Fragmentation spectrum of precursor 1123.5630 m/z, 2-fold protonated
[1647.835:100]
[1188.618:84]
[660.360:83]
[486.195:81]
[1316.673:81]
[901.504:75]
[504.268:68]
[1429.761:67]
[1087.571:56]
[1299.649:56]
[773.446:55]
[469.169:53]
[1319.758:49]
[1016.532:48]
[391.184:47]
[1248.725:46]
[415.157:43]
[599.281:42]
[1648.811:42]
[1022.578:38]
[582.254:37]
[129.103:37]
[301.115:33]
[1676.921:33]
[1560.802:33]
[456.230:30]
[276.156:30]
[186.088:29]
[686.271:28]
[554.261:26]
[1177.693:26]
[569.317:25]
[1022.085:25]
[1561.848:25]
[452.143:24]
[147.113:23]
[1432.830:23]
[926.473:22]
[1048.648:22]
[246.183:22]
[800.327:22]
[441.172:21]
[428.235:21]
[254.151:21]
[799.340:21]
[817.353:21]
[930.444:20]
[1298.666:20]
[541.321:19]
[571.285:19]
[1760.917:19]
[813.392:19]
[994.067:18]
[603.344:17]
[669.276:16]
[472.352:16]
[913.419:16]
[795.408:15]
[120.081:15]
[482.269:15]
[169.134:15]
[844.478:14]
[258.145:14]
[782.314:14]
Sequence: NANDAISMIQTADGALGVIDEK, almost certain
Modifications: none
Calculated mass: 2245.0896 Da
Mass error: +9.7 ppm
Intensity explained: 67%
Bonds covered: 19 of 21
Source protein: Flagellin (DVU_2082, Q72AB5)
Position in protein: 67-88
Organism: Nitratidesulfovibrio vulgaris
Stretches of unproven order: N1-A2, N3-D4
Peaks accounted for: 129.103 -> y1-H2O, 147.113 -> y1, 186.088 -> b2, 258.145 -> y2-H2O, 276.156 -> y2, 301.115 -> internal AND, 391.184 -> y3, 415.157 -> b4, 469.169 -> b5-NH3, 486.195 -> b5, 504.268 -> y4, 571.285 -> a6, 582.254 -> b6-NH3, 599.281 -> b6, 603.344 -> y5, 660.360 -> y6, 773.446 -> y7, 799.340 -> b8-H2O, 800.327 -> b8-NH3, 817.353 -> b8, 844.478 -> y8, 901.504 -> y9, 913.419 -> b9-NH3, 930.444 -> b9, 1016.532 -> y10, 1087.571 -> y11, 1188.618 -> y12, 1298.666 -> y13-H2O, 1299.649 -> y13-NH3, 1316.673 -> y13, 1429.761 -> y14, 1560.802 -> y15, 1647.835 -> y16, 1760.917 -> y17

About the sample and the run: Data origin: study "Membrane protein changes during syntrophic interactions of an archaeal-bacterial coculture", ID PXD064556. Organisms in this study: Nitratidesulfovibrio vulgaris str. Hildenborough and Methanococcus maripaludis S2. Experimental condition: material: whole cells; medium: CCMA medium, anaerobic, 37 °C; time: stationary phase. Digestion enzyme: trypsin. Fragmentation by HCD; spectra measured on Orbitrap Exploris 480.